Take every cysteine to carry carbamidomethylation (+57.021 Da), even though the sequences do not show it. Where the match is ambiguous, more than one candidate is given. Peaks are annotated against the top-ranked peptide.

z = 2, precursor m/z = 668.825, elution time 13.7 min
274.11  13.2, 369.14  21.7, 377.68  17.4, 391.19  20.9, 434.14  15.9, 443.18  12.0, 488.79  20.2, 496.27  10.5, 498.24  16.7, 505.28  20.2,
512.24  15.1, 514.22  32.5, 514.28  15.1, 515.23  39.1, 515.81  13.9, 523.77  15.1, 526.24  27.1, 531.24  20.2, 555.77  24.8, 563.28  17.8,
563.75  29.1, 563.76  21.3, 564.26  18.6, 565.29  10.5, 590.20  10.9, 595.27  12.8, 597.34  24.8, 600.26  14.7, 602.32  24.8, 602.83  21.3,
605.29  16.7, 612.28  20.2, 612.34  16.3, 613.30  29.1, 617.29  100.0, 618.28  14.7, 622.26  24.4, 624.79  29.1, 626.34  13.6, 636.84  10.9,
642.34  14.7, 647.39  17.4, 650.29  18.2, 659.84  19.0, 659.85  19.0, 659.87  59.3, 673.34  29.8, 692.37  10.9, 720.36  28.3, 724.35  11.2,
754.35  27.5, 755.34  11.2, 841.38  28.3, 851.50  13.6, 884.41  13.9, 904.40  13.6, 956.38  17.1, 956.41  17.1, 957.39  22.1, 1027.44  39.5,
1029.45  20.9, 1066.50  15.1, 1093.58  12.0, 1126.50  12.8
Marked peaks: 617.29 y5, 1027.44 y9, 514.22 y9++, 720.36 b7, 841.38 y7, 754.35 y6, 563.76 y10++, 391.19 y3, 377.68 y6++, 956.41 y8, 600.26 y5-NH3, 1126.50 y10, 443.18 internal PESE, 692.37 a7, 496.27 b5
Best match: (+26)-ALVADSHPESER
Conf.: 0.85
Next best: something unlisted (0.15)
Intensity explained: 29%
Bonds covered: 7 of 11
Protein: Spectrin beta chain, non-erythrocytic 1 (SPTBN1, Q01082)
Residues: 1657-1668
Observed mass: 1335.635 Da

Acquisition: Sample from Homo sapiens. Cell lysates immunoprecipitated with anti-Golm1 mAb or IgG on beads, eluted, digested for proteomics; LC-MS/MS on Bruker timsTOF. Conditions of this sample: strain: HIEC-6; treatment: control IgG pull-down; extract: immunoprecipitation. Enzyme: trypsin. MS instrument: Bruker Daltonics timsTOF series.